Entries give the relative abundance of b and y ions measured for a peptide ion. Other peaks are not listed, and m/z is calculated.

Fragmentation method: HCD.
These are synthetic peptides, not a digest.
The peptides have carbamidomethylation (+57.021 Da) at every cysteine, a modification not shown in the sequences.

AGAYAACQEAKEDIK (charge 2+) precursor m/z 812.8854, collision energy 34
129.066	36	b2
147.113	69	y1
200.103	100	b3
260.197	96	y2
363.166	50	b4
375.224	20	y3
434.203	40	b5
504.266	28	y4
505.241	14	b6
560.769	10	y9(2+)
596.287	13	y10(2+)
631.806	12	y11(2+)
632.361	34	y5
665.271	5	b7
683.291	5	b13(2+)
703.398	41	y6
713.338	10	y12(2+)
748.856	2	y13(2+)
777.367	2	y14(2+)
793.330	2	b8
832.441	29	y7
922.372	5	b9
960.500	15	y8
993.409	3	b10
1120.530	42	y9
1191.567	55	y10
1250.547	3	b12
1262.604	35	y11
1365.574	16	b13
1425.668	6	y12

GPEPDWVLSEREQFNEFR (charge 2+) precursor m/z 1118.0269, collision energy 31
155.081	7	b2
175.119	21	y1
284.124	7	b3
322.187	45	y2
451.230	3	y3
496.204	3	b5
565.273	3	y4
671.313	1	y10(2+)
682.283	3	b6
712.341	4	y5
727.855	2	y11(2+)
777.389	3	y12(2+)
781.352	3	b7
840.400	8	y6
870.429	100	y13(2+)
894.436	2	b8
969.442	5	y7
976.469	53	y15(2+)
1040.990	4	y16(2+)
1089.516	2	y17(2+)
1110.510	20	b10
1125.544	5	y8
1266.611	1	b11
1341.618	1	y10
1395.654	3	b12
1454.702	1	y11
1913.866	3	b16

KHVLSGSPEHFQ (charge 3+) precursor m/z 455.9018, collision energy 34
147.076	100	y1
266.161	26	b2
283.176	6	b5(2+)
294.145	25	y2
329.153	74	y5(2+)
355.203	8	b7(2+)
365.230	34	b3
431.204	48	y3
478.314	14	b4
560.246	18	y4
565.346	6	b5
610.315	10	b11(2+)
622.367	16	b6
657.299	98	y5
709.399	14	b7
744.331	7	y6
801.353	11	y7
888.385	11	y8
935.495	8	b9

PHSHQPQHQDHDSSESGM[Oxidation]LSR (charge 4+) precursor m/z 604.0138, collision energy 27
235.119	51	b2
261.639	12	y4(2+)
262.151	20	y2
294.138	19	b5(2+)
333.666	29	y6(2+)
375.235	24	y3
406.694	11	b7(2+)
441.703	11	y8(2+)
459.210	10	b4
475.223	9	b8(2+)
482.208	70	b12(3+)
511.219	49	b13(3+)
522.270	14	y4
534.558	23	y14(3+)
540.230	19	b14(3+)
577.245	54	y15(3+)
579.292	50	y5
583.244	100	b15(3+)
587.268	26	b5
596.766	13	b10(2+)
609.596	44	y16(3+)
612.254	64	b16(3+)
665.295	18	b11(2+)
666.324	84	y6
680.273	11	b18(3+)
722.809	14	b12(2+)
726.979	77	y19(3+)
772.665	36	y20(3+)
795.367	28	y7
801.334	36	y14(2+)
809.841	13	b14(2+)
874.362	19	b15(2+)
882.399	37	y8
913.890	34	y16(2+)
969.431	27	y9

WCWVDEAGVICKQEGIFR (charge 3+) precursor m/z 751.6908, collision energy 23
175.119	1	y1
347.117	42	b2
492.293	1	y4
519.263	3	y8(2+)
533.197	8	b3
575.805	3	y9(2+)
621.336	3	y5
632.265	3	b4
653.850	5	y11(2+)
689.369	7	y12(2+)
749.394	1	y6
753.890	8	y13(2+)
811.404	24	y14(2+)
860.938	36	y15(2+)
953.978	100	y16(2+)
1033.993	15	y17(2+)
1103.462	1	b9

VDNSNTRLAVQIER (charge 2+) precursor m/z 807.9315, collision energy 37
175.119	65	y1
215.103	11	b2
304.162	6	y2
543.325	8	y9(2+)
545.304	12	y4
643.862	5	y11(2+)
644.373	17	y5
700.884	100	y12(2+)
715.410	23	y6
828.494	23	y7
971.490	11	b9
1070.559	19	b10
1198.617	18	b11
1440.744	11	b13

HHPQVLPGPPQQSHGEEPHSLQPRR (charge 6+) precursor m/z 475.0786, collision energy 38
175.119	30	y1
250.622	43	b4(2+)
275.125	100	b2
300.156	20	b5(2+)
330.858	4	y8(3+)
356.698	7	b6(2+)
378.727	8	y6(2+)
428.273	6	y3
447.257	11	y7(2+)
481.580	8	y12(3+)
495.783	35	y8(2+)
500.236	52	b4
560.305	14	y9(2+)
599.305	50	b5
628.314	31	y16(3+)
653.337	42	y11(2+)
660.665	13	y17(3+)
679.672	6	y18(3+)
712.389	6	b6
721.866	15	y12(2+)
756.448	5	y6
765.382	27	y13(2+)
829.411	21	y14(2+)
941.967	30	y16(2+)

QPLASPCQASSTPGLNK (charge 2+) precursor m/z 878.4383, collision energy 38
147.113	6	y1
226.119	12	b2
261.156	34	y2
339.203	10	b3
374.240	7	y3
410.240	2	b4
431.261	8	y4
497.272	2	b5
528.314	100	y5
581.780	1	y11(2+)
594.325	1	b6
629.362	12	y6
630.306	4	y12(2+)
673.822	1	y13(2+)
716.394	8	y7
754.355	1	b7
803.426	15	y8
874.463	12	y9
953.451	1	b9
1002.521	4	y10
1162.552	5	y11
1259.605	16	y12
1346.637	5	y13
1417.674	2	y14
1530.758	1	y15

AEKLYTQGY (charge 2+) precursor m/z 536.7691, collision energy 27
182.081	82	y1
201.087	28	b2
239.103	100	y2
329.182	12	b3
353.692	3	b6(2+)
367.161	11	y3
417.721	3	b7(2+)
442.266	32	b4
446.232	4	b8(2+)
468.209	21	y4
605.329	40	b5
631.272	8	y5
706.377	19	b6
744.356	5	y6
834.436	29	b7
872.451	51	y7
891.457	19	b8
1001.494	8	y8

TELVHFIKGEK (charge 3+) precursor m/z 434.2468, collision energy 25
147.113	24	y1
231.098	39	b2
333.177	10	y3
429.745	56	y7(2+)
479.279	27	y8(2+)
535.821	100	y9(2+)
574.356	8	y5
600.343	33	y10(2+)
721.424	11	y6
858.483	8	y7

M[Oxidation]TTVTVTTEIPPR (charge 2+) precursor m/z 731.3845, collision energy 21
175.119	2	y1
249.090	25	b2
272.172	2	y2
350.138	7	b3
369.224	100	y3
449.206	12	b4
482.309	9	y4
550.254	6	b5
611.351	6	y5
649.323	5	b6
712.399	10	y6
750.370	4	b7
813.446	35	y7
851.418	1	b8
912.515	16	y8
980.461	6	b9
1013.563	47	y9
1093.545	18	b10
1112.631	17	y10
1213.679	16	y11
1314.726	2	y12